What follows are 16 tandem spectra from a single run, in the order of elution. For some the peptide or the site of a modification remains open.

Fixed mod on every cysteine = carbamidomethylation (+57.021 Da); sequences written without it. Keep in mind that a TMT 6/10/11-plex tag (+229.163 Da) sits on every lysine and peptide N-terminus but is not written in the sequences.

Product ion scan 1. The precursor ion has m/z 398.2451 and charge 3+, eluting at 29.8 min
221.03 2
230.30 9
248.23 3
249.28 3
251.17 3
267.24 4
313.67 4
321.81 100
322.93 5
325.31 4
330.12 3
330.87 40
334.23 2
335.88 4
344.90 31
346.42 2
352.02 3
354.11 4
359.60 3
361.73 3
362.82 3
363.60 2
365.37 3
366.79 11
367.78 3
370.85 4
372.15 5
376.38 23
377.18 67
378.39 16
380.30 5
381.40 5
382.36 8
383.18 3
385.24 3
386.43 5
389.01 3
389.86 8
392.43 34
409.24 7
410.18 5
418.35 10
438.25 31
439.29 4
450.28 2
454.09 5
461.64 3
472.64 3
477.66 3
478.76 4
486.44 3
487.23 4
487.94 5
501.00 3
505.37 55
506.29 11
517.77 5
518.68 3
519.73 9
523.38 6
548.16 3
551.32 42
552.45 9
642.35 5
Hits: not identified

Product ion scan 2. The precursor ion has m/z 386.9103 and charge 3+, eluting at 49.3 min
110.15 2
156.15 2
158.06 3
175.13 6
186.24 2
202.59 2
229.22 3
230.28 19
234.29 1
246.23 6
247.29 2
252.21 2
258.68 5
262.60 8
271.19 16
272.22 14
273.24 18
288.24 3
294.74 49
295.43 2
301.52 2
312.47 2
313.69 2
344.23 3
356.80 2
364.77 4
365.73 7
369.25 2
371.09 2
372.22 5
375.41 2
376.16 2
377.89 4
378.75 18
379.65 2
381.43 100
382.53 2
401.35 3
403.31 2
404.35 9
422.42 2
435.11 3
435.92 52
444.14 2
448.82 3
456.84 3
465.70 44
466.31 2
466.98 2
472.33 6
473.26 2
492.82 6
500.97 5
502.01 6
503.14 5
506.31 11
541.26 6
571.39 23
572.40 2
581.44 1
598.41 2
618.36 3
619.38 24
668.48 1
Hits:
* RSDVAIIR (95%)
Ion assignments:
110.15 2 n/a
156.15 2 n/a
158.06 3 n/a
175.13 6 y1+
186.24 2 n/a
202.59 2 n/a
229.22 3 n/a
230.28 19 n/a
234.29 1 n/a
246.23 6 n/a
247.29 2 n/a
252.21 2 n/a
258.68 5 n/a
262.60 8 n/a
271.19 16 y2-NH3+
272.22 14 n/a
273.24 18 n/a
288.24 3 y2+
294.74 49 b3++
295.43 2 n/a
301.52 2 n/a
312.47 2 n/a
313.69 2 n/a
344.23 3 n/a
356.80 2 n/a
364.77 4 n/a
365.73 7 n/a
369.25 2 n/a
371.09 2 n/a
372.22 5 n/a
375.41 2 n/a
376.16 2 n/a
377.89 4 n/a
378.75 18 n/a
379.65 2 n/a
381.43 100 n/a
382.53 2 n/a
401.35 3 y3+
403.31 2 n/a
404.35 9 n/a
422.42 2 n/a
435.11 3 n/a
435.92 52 b6++
444.14 2 n/a
448.82 3 n/a
456.84 3 n/a
465.70 44 n/a
466.31 2 n/a
466.98 2 n/a
472.33 6 y4+
473.26 2 n/a
492.82 6 b7++
500.97 5 n/a
502.01 6 n/a
503.14 5 n/a
506.31 11 n/a
541.26 6 n/a
571.39 23 y5+
572.40 2 y5+ 13C
581.44 1 n/a
598.41 2 n/a
618.36 3 n/a
619.38 24 n/a
668.48 1 n/a

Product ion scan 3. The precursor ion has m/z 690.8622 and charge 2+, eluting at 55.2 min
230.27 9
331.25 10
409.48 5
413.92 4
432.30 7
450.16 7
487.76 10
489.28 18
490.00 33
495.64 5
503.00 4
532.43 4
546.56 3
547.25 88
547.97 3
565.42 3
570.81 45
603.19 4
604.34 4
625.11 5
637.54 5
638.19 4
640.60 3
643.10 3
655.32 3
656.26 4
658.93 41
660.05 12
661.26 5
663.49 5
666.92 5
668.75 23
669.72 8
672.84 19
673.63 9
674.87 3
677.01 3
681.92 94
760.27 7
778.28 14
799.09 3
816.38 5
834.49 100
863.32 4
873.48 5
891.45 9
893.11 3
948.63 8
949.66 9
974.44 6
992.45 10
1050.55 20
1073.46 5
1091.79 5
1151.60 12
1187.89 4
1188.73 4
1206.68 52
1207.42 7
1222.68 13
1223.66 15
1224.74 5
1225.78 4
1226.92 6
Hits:
* TTDGSSITVDR (99%)
Ion assignments:
230.27 9 n/a
331.25 10 b1+
409.48 5 n/a
413.92 4 n/a
432.30 7 b2+
450.16 7 n/a
487.76 10 n/a
489.28 18 n/a
490.00 33 y4+
495.64 5 n/a
503.00 4 n/a
532.43 4 n/a
546.56 3 n/a
547.25 88 b3+
547.97 3 n/a
565.42 3 n/a
570.81 45 n/a
603.19 4 n/a
604.34 4 b4+
625.11 5 n/a
637.54 5 n/a
638.19 4 n/a
640.60 3 n/a
643.10 3 n/a
655.32 3 n/a
656.26 4 n/a
658.93 41 n/a
660.05 12 n/a
661.26 5 n/a
663.49 5 n/a
666.92 5 n/a
668.75 23 n/a
669.72 8 n/a
672.84 19 n/a
673.63 9 n/a
674.87 3 n/a
677.01 3 n/a
681.92 94 p-H2O++
760.27 7 n/a
778.28 14 b6+
799.09 3 n/a
816.38 5 y8-H2O+
834.49 100 y8+
863.32 4 n/a
873.48 5 b7-H2O+
891.45 9 b7+
893.11 3 n/a
948.63 8 n/a
949.66 9 y9+
974.44 6 b8-H2O+
992.45 10 b8+
1050.55 20 y10+
1073.46 5 b9-H2O+
1091.79 5 b9+
1151.60 12 n/a
1187.89 4 n/a
1188.73 4 b10-H2O+
1206.68 52 b10+
1207.42 7 n/a
1222.68 13 n/a
1223.66 15 n/a
1224.74 5 n/a
1225.78 4 n/a
1226.92 6 n/a

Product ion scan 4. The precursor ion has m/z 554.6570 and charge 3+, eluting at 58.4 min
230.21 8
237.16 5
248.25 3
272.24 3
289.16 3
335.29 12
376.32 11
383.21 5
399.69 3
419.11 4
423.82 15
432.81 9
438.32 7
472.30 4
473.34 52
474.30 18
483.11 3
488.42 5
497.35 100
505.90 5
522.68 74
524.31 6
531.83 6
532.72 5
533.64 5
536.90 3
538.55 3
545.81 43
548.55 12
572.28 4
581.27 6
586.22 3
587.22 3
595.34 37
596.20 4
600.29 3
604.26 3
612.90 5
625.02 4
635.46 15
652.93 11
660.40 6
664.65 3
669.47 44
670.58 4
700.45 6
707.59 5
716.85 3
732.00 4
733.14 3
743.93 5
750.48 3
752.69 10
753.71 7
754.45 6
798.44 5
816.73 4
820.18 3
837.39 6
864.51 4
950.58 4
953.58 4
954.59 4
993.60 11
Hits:
* AHPETVEPVPK (90%)
Ion assignments:
230.21 8 n/a
237.16 5 n/a
248.25 3 n/a
272.24 3 n/a
289.16 3 n/a
335.29 12 y4++
376.32 11 y1+
383.21 5 b5++
399.69 3 n/a
419.11 4 n/a
423.82 15 b6-H2O++
432.81 9 b6++
438.32 7 b2+
472.30 4 n/a
473.34 52 y2+
474.30 18 y2+ 13C
483.11 3 n/a
488.42 5 n/a
497.35 100 b7++
505.90 5 n/a
522.68 74 n/a
524.31 6 n/a
531.83 6 n/a
532.72 5 n/a
533.64 5 n/a
536.90 3 n/a
538.55 3 n/a
545.81 43 b8++
548.55 12 n/a
572.28 4 n/a
581.27 6 n/a
586.22 3 n/a
587.22 3 n/a
595.34 37 b9++
596.20 4 n/a
600.29 3 n/a
604.26 3 n/a
612.90 5 y9++
625.02 4 n/a
635.46 15 n/a
652.93 11 n/a
660.40 6 n/a
664.65 3 n/a
669.47 44 y4+
670.58 4 y4+ 13C
700.45 6 n/a
707.59 5 n/a
716.85 3 n/a
732.00 4 n/a
733.14 3 n/a
743.93 5 n/a
750.48 3 n/a
752.69 10 n/a
753.71 7 n/a
754.45 6 n/a
798.44 5 y5+
816.73 4 n/a
820.18 3 n/a
837.39 6 n/a
864.51 4 b6+
950.58 4 n/a
953.58 4 n/a
954.59 4 n/a
993.60 11 b7+

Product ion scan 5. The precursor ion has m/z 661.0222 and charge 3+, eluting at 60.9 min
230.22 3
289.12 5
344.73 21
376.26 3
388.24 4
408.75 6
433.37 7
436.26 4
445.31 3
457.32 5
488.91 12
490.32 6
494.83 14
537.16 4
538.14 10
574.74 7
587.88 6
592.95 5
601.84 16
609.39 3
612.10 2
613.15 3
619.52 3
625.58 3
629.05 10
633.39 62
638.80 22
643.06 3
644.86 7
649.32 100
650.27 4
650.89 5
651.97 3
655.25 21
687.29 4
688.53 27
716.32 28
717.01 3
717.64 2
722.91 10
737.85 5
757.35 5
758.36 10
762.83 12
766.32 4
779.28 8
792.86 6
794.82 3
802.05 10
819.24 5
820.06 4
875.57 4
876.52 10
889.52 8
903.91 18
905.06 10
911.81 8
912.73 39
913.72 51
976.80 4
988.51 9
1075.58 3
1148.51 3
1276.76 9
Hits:
* NLSGDKENQASFGR (98%)
Ion assignments:
230.22 3 n/a
289.12 5 n/a
344.73 21 n/a
376.26 3 n/a
388.24 4 n/a
408.75 6 n/a
433.37 7 n/a
436.26 4 n/a
445.31 3 n/a
457.32 5 b2+
488.91 12 n/a
490.32 6 n/a
494.83 14 n/a
537.16 4 y5+
538.14 10 n/a
574.74 7 n/a
587.88 6 n/a
592.95 5 n/a
601.84 16 b7++
609.39 3 n/a
612.10 2 n/a
613.15 3 n/a
619.52 3 n/a
625.58 3 n/a
629.05 10 n/a
633.39 62 y9++
638.80 22 n/a
643.06 3 n/a
644.86 7 n/a
649.32 100 n/a
650.27 4 n/a
650.89 5 n/a
651.97 3 n/a
655.25 21 p-H2O+++
687.29 4 n/a
688.53 27 n/a
716.32 28 b5+
717.01 3 n/a
717.64 2 n/a
722.91 10 b9++
737.85 5 n/a
757.35 5 n/a
758.36 10 b10++
762.83 12 y12++
766.32 4 n/a
779.28 8 y7+
792.86 6 n/a
794.82 3 n/a
802.05 10 b11++
819.24 5 n/a
820.06 4 n/a
875.57 4 b12++
876.52 10 n/a
889.52 8 n/a
903.91 18 b13++
905.06 10 n/a
911.81 8 n/a
912.73 39 n/a
913.72 51 n/a
976.80 4 n/a
988.51 9 n/a
1075.58 3 n/a
1148.51 3 n/a
1276.76 9 n/a

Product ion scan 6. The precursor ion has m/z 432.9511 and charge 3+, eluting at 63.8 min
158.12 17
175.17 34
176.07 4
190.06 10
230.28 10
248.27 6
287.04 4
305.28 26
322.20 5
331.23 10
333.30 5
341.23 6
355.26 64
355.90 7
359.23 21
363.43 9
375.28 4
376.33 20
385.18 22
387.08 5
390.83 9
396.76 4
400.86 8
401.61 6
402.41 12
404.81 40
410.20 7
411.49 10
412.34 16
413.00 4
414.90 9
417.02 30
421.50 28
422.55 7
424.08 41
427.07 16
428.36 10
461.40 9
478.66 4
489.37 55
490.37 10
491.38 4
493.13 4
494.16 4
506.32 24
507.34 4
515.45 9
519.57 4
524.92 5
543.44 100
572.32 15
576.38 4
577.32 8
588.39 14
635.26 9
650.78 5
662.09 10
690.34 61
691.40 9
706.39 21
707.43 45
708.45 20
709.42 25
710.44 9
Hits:
* TLQHVLK (90%)
Ion assignments:
158.12 17 n/a
175.17 34 n/a
176.07 4 n/a
190.06 10 n/a
230.28 10 n/a
248.27 6 n/a
287.04 4 n/a
305.28 26 n/a
322.20 5 n/a
331.23 10 b1+
333.30 5 n/a
341.23 6 n/a
355.26 64 b4++
355.90 7 n/a
359.23 21 y1-NH3+
363.43 9 y4++
375.28 4 n/a
376.33 20 y1+
385.18 22 n/a
387.08 5 n/a
390.83 9 n/a
396.76 4 n/a
400.86 8 n/a
401.61 6 n/a
402.41 12 n/a
404.81 40 b5++
410.20 7 n/a
411.49 10 n/a
412.34 16 n/a
413.00 4 n/a
414.90 9 n/a
417.02 30 n/a
421.50 28 n/a
422.55 7 n/a
424.08 41 n/a
427.07 16 n/a
428.36 10 n/a
461.40 9 b6++
478.66 4 n/a
489.37 55 y2+
490.37 10 y2+ 13C
491.38 4 n/a
493.13 4 n/a
494.16 4 n/a
506.32 24 n/a
507.34 4 n/a
515.45 9 n/a
519.57 4 n/a
524.92 5 n/a
543.44 100 n/a
572.32 15 b3+
576.38 4 n/a
577.32 8 n/a
588.39 14 y3+
635.26 9 n/a
650.78 5 n/a
662.09 10 n/a
690.34 61 n/a
691.40 9 n/a
706.39 21 n/a
707.43 45 n/a
708.45 20 n/a
709.42 25 b4+
710.44 9 b4+ 13C

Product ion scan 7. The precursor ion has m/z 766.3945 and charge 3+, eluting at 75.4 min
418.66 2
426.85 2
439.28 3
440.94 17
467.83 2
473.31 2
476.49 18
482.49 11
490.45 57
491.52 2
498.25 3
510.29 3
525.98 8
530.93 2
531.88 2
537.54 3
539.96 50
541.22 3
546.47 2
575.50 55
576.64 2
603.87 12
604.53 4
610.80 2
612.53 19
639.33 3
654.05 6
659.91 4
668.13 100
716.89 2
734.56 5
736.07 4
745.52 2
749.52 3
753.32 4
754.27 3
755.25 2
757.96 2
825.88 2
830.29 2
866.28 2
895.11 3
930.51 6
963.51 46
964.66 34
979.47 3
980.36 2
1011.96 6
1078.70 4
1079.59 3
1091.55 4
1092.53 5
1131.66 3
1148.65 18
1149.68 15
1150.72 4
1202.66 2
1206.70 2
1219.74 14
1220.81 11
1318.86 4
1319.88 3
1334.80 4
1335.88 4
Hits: none found

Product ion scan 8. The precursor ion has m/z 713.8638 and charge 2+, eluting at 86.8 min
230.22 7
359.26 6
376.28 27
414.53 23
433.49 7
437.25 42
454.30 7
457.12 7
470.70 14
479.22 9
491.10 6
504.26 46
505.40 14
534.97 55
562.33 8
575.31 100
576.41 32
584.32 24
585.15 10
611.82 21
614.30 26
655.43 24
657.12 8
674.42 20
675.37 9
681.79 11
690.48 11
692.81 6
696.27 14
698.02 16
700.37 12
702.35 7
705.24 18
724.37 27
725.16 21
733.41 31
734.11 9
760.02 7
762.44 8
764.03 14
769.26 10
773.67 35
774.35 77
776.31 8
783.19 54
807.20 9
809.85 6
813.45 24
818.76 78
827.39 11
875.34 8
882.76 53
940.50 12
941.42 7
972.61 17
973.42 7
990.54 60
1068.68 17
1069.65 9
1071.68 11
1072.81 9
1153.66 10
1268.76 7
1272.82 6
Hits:
* ECGSLVDYVR (80%)
Ion assignments:
230.22 7 n/a
359.26 6 b1+
376.28 27 n/a
414.53 23 n/a
433.49 7 n/a
437.25 42 y3+
454.30 7 n/a
457.12 7 n/a
470.70 14 n/a
479.22 9 n/a
491.10 6 n/a
504.26 46 n/a
505.40 14 n/a
534.97 55 y9++
562.33 8 n/a
575.31 100 n/a
576.41 32 n/a
584.32 24 n/a
585.15 10 n/a
611.82 21 n/a
614.30 26 n/a
655.43 24 n/a
657.12 8 n/a
674.42 20 n/a
675.37 9 n/a
681.79 11 n/a
690.48 11 n/a
692.81 6 n/a
696.27 14 n/a
698.02 16 n/a
700.37 12 n/a
702.35 7 n/a
705.24 18 p-H2O++
724.37 27 n/a
725.16 21 n/a
733.41 31 n/a
734.11 9 n/a
760.02 7 n/a
762.44 8 n/a
764.03 14 n/a
769.26 10 n/a
773.67 35 n/a
774.35 77 n/a
776.31 8 b5+
783.19 54 n/a
807.20 9 n/a
809.85 6 n/a
813.45 24 n/a
818.76 78 n/a
827.39 11 n/a
875.34 8 b6+
882.76 53 n/a
940.50 12 n/a
941.42 7 n/a
972.61 17 b7-H2O+
973.42 7 b7-H2O+ 13C
990.54 60 b7+
1068.68 17 y9+
1069.65 9 y9+ 13C
1071.68 11 n/a
1072.81 9 n/a
1153.66 10 b8+
1268.76 7 n/a
1272.82 6 n/a

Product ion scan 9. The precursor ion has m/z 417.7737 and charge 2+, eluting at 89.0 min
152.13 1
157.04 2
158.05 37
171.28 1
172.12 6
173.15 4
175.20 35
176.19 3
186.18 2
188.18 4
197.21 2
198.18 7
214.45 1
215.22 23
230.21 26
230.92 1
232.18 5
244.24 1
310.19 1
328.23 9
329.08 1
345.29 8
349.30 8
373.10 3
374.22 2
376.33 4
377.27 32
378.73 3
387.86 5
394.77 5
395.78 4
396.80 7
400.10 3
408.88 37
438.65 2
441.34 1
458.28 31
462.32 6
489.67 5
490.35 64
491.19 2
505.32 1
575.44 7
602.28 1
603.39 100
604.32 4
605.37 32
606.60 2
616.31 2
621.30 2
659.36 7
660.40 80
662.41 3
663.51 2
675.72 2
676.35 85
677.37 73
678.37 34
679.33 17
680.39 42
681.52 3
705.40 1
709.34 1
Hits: no confident match

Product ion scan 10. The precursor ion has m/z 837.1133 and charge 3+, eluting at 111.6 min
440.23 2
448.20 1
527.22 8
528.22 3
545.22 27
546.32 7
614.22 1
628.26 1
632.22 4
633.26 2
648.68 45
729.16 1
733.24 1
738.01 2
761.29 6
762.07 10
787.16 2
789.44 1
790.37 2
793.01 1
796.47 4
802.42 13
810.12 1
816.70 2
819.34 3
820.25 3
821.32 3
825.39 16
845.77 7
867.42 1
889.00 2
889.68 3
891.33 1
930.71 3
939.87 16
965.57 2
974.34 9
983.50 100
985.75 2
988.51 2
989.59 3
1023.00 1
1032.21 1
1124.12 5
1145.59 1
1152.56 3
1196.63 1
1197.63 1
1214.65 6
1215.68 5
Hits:
* VFLYDAKPEPASTSPPSGTS (99%)
Ion assignments:
440.23 2 n/a
448.20 1 n/a
527.22 8 y6-H2O+
528.22 3 y6-H2O+ 13C
545.22 27 y6+
546.32 7 y6+ 13C
614.22 1 n/a
628.26 1 n/a
632.22 4 y7+
633.26 2 y7+ 13C
648.68 45 b7++
729.16 1 n/a
733.24 1 n/a
738.01 2 n/a
761.29 6 n/a
762.07 10 n/a
787.16 2 n/a
789.44 1 n/a
790.37 2 n/a
793.01 1 n/a
796.47 4 n/a
802.42 13 y9-H2O+
810.12 1 n/a
816.70 2 n/a
819.34 3 n/a
820.25 3 n/a
821.32 3 n/a
825.39 16 n/a
845.77 7 b11++
867.42 1 n/a
889.00 2 b12++
889.68 3 n/a
891.33 1 n/a
930.71 3 n/a
939.87 16 b13++
965.57 2 n/a
974.34 9 b14-H2O++ or b14-NH3++
983.50 100 b14++
985.75 2 n/a
988.51 2 y11+
989.59 3 n/a
1023.00 1 n/a
1032.21 1 n/a
1124.12 5 n/a
1145.59 1 n/a
1152.56 3 n/a
1196.63 1 n/a
1197.63 1 n/a
1214.65 6 y13+
1215.68 5 y13+ 13C

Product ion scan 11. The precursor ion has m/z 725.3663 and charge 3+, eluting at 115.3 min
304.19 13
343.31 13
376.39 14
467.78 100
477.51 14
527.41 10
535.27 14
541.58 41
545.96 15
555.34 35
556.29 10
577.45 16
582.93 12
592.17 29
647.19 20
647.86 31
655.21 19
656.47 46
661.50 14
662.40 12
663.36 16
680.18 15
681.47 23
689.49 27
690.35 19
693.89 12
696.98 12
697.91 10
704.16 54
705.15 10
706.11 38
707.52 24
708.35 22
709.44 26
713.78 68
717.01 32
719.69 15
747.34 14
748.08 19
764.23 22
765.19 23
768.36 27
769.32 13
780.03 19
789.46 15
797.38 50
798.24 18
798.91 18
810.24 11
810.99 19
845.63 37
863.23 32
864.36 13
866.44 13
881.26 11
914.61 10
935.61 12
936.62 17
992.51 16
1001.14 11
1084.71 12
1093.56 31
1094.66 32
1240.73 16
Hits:
* IPDLEHFTEVTTEEER (98%)
Ion assignments:
304.19 13 y2+
343.31 13 b1+
376.39 14 n/a
467.78 100 b6++
477.51 14 n/a
527.41 10 n/a
535.27 14 n/a
541.58 41 b7++
545.96 15 n/a
555.34 35 b3+
556.29 10 b3+ 13C
577.45 16 n/a
582.93 12 b8-H2O++
592.17 29 b8++
647.19 20 n/a
647.86 31 n/a
655.21 19 n/a
656.47 46 b9++
661.50 14 n/a
662.40 12 n/a
663.36 16 y5+
680.18 15 n/a
681.47 23 n/a
689.49 27 y11++
690.35 19 n/a
693.89 12 n/a
696.98 12 b10-H2O++
697.91 10 n/a
704.16 54 n/a
705.15 10 n/a
706.11 38 b10++
707.52 24 n/a
708.35 22 n/a
709.44 26 n/a
713.78 68 n/a
717.01 32 n/a
719.69 15 p-H2O+++
747.34 14 b11-H2O++ or y6-NH3+
748.08 19 n/a
764.23 22 y6+
765.19 23 n/a
768.36 27 n/a
769.32 13 n/a
780.03 19 n/a
789.46 15 n/a
797.38 50 b5+
798.24 18 b5+ 13C
798.91 18 n/a
810.24 11 y13++
810.99 19 n/a
845.63 37 n/a
863.23 32 y7+
864.36 13 y7+ 13C
866.44 13 n/a
881.26 11 n/a
914.61 10 n/a
935.61 12 n/a
936.62 17 n/a
992.51 16 y8+
1001.14 11 n/a
1084.71 12 n/a
1093.56 31 y9+
1094.66 32 n/a
1240.73 16 n/a

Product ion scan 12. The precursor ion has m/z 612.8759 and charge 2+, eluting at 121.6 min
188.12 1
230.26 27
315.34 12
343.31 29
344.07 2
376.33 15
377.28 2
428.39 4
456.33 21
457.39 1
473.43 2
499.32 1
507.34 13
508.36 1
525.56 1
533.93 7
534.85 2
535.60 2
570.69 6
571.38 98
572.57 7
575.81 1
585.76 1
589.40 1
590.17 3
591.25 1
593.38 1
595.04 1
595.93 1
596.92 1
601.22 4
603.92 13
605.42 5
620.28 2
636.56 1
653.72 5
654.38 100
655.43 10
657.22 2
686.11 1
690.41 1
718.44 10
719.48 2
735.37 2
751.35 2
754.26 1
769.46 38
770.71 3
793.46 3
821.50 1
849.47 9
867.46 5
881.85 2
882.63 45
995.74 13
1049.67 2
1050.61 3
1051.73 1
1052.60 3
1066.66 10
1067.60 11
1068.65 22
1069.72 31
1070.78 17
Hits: unassigned

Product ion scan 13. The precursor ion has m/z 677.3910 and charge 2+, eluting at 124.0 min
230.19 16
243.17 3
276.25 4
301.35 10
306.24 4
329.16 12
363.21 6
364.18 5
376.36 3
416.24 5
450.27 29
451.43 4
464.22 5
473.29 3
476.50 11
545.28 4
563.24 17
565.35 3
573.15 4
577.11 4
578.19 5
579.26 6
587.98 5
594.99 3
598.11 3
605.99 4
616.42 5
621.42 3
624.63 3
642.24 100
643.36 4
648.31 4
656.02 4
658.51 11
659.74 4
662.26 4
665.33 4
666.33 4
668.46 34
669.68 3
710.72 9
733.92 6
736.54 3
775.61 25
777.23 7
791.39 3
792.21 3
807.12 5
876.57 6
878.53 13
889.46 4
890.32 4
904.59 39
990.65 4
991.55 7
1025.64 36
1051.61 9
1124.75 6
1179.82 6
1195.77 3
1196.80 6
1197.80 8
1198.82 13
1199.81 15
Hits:
* VFSLVEFQR (95%)
Ion assignments:
230.19 16 n/a
243.17 3 n/a
276.25 4 n/a
301.35 10 a1+
306.24 4 n/a
329.16 12 b1+
363.21 6 n/a
364.18 5 n/a
376.36 3 n/a
416.24 5 n/a
450.27 29 y3+
451.43 4 y3+ 13C
464.22 5 n/a
473.29 3 n/a
476.50 11 b2+
545.28 4 b3-H2O+
563.24 17 b3+
565.35 3 n/a
573.15 4 n/a
577.11 4 n/a
578.19 5 n/a
579.26 6 y4+
587.98 5 n/a
594.99 3 n/a
598.11 3 n/a
605.99 4 n/a
616.42 5 n/a
621.42 3 n/a
624.63 3 n/a
642.24 100 n/a
643.36 4 n/a
648.31 4 n/a
656.02 4 n/a
658.51 11 b4-H2O+
659.74 4 n/a
662.26 4 n/a
665.33 4 n/a
666.33 4 n/a
668.46 34 p-H2O++
669.68 3 n/a
710.72 9 n/a
733.92 6 n/a
736.54 3 n/a
775.61 25 b5+
777.23 7 n/a
791.39 3 y6+
792.21 3 n/a
807.12 5 n/a
876.57 6 a6+
878.53 13 y7+
889.46 4 n/a
890.32 4 n/a
904.59 39 b6+
990.65 4 n/a
991.55 7 n/a
1025.64 36 y8+
1051.61 9 b7+
1124.75 6 n/a
1179.82 6 b8+
1195.77 3 n/a
1196.80 6 n/a
1197.80 8 n/a
1198.82 13 n/a
1199.81 15 n/a

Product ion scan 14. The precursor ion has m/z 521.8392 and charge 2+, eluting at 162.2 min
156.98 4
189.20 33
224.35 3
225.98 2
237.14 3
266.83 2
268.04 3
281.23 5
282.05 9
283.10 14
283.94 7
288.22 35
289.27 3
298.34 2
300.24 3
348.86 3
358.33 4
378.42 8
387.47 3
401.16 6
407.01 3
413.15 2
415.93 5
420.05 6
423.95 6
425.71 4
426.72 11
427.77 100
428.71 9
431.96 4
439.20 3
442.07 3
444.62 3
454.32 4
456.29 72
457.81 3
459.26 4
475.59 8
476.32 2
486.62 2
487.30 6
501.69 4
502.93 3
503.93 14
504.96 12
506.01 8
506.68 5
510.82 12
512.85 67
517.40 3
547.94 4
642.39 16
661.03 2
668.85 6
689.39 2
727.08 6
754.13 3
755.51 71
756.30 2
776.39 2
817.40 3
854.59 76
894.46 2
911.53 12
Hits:
* LIGEIVGL (70%)
Ion assignments:
156.98 4 n/a
189.20 33 y2+
224.35 3 n/a
225.98 2 n/a
237.14 3 n/a
266.83 2 n/a
268.04 3 n/a
281.23 5 n/a
282.05 9 n/a
283.10 14 n/a
283.94 7 n/a
288.22 35 y3+
289.27 3 n/a
298.34 2 n/a
300.24 3 n/a
348.86 3 n/a
358.33 4 n/a
378.42 8 n/a
387.47 3 n/a
401.16 6 n/a
407.01 3 n/a
413.15 2 n/a
415.93 5 n/a
420.05 6 n/a
423.95 6 n/a
425.71 4 n/a
426.72 11 n/a
427.77 100 n/a
428.71 9 n/a
431.96 4 n/a
439.20 3 n/a
442.07 3 n/a
444.62 3 n/a
454.32 4 n/a
456.29 72 b2+
457.81 3 n/a
459.26 4 n/a
475.59 8 n/a
476.32 2 n/a
486.62 2 n/a
487.30 6 n/a
501.69 4 n/a
502.93 3 n/a
503.93 14 n/a
504.96 12 n/a
506.01 8 n/a
506.68 5 n/a
510.82 12 n/a
512.85 67 p-H2O++
517.40 3 n/a
547.94 4 n/a
642.39 16 b4+
661.03 2 n/a
668.85 6 n/a
689.39 2 n/a
727.08 6 n/a
754.13 3 n/a
755.51 71 b5+
756.30 2 n/a
776.39 2 n/a
817.40 3 n/a
854.59 76 b6+
894.46 2 n/a
911.53 12 b7+

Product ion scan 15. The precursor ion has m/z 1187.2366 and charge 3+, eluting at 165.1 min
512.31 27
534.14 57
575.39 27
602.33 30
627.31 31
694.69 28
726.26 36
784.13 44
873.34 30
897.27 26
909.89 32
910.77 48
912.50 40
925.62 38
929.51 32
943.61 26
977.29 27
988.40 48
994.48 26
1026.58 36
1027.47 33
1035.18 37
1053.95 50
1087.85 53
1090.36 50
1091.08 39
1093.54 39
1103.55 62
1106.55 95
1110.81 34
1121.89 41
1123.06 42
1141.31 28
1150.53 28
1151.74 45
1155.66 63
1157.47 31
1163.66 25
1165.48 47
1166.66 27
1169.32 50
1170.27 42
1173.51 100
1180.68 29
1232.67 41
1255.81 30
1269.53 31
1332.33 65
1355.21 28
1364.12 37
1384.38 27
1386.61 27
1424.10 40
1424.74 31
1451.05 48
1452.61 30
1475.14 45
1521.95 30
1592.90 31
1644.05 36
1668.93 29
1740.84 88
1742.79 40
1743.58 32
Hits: unknown

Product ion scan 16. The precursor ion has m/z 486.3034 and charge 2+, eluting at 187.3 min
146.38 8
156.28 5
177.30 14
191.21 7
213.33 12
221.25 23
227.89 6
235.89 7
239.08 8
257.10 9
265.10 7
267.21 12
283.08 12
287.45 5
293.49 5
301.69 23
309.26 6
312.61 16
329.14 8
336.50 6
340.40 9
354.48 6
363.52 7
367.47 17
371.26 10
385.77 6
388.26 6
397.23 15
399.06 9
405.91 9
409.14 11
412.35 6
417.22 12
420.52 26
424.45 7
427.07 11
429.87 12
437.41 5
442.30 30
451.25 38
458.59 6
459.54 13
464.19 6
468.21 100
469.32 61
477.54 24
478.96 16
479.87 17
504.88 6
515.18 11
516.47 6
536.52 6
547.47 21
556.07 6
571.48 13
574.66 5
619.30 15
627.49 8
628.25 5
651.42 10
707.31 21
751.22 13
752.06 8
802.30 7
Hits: none found

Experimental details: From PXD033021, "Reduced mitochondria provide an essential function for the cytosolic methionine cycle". Organism of origin: Paratrimastix pyriformis. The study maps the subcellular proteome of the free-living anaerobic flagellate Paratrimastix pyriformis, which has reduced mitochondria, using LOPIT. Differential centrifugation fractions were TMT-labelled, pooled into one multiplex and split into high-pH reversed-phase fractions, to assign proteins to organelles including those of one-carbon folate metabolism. Sample details: material: cells; tmt channels: differential centrifugation subcellular fractions (LOPIT). The digest was prepared with trypsin. Tandem mass spectra were obtained on Orbitrap Fusion by means of CID fragmentation. Expect fragment mass errors of up to 0.5 m/z.